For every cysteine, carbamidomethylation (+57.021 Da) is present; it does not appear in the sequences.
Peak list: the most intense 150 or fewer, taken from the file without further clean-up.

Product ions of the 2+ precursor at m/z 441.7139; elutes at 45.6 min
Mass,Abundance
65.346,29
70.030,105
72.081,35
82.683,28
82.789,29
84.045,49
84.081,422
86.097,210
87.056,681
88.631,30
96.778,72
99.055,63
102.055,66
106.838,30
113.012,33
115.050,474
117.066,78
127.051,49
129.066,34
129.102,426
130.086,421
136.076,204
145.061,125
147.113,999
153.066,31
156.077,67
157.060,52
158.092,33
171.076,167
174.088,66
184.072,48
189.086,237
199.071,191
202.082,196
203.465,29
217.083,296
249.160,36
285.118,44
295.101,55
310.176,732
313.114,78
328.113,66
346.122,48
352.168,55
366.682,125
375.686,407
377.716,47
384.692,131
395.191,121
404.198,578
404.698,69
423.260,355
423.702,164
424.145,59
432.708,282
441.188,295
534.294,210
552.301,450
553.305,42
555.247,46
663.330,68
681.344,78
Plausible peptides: {"GGSEELYK": "firm"}
PTMs: none; Calculated monoisotopic mass: 881.4131 Da; Intensity explained: 83%; Backbone bonds with an ion: 6 of 7; Source protein: Serine hydroxymethyltransferase (glyA, Q8XA55); Neutral mass: 881.413 Da
Fragment annotation:
| m/z | ion |
|---|---|
| 84.045 | imm E-H2O |
| 84.081 | imm K-NH3 |
| 86.097 | imm L/I |
| 87.056 | a(2) |
| 102.055 | imm E |
| 115.050 | b(2) |
| 117.066 | internal GS-CO |
| 127.051 | internal GS-H2O |
| 129.102 | y(1)-H2O |
| 130.086 | y(1)-NH3 |
| 136.076 | imm Y |
| 145.061 | internal GS |
| 147.113 | y(1) |
| 174.088 | a(3) |
| 184.072 | b(3)-H2O |
| 189.086 | internal SE-CO |
| 199.071 | internal SE-H2O |
| 202.082 | b(3) |
| 217.083 | internal SE |
| 310.176 | y(2) |
| 313.114 | b(4)-H2O |
| 328.113 | internal SEE-H2O |
| 346.122 | internal SEE |
| 375.686 | y(6)-H2O++ |
| 384.692 | y(6)++ |
| 404.198 | y(7)-H2O++ |
| 404.698 | y(7)-H2O++ isotope |
| 423.260 | y(3) |
| 432.708 | precursor-H2O++ |
| 534.294 | y(4)-H2O |
| 552.301 | y(4) |
| 553.305 | y(4) isotope |
| 555.247 | b(6)-H2O |
| 663.330 | y(5)-H2O |
| 681.344 | y(5) |

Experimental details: The study covers Escherichia coli and Bacillus subtilis subsp. subtilis 6051-HGW. Benchmark for protein-based stable isotope probing: Escherichia coli and Bacillus subtilis pure cultures were grown to saturation labeling with glucose in which 0 to 10% was replaced by single-carbon labeled 13C2 glucose (eight levels, triplicate cultures). Proteomes were measured to test algorithms estimating 13C content of peptides. Sample conditions: strain: K12; material: cells; medium: M9 minimal medium with glucose; treatment: glucose-2-13C labeling; dose: 0% 13C2 glucose (natural abundance). Cleaved with trypsin. Tandem mass spectra were obtained on Q Exactive Plus by means of HCD fragmentation.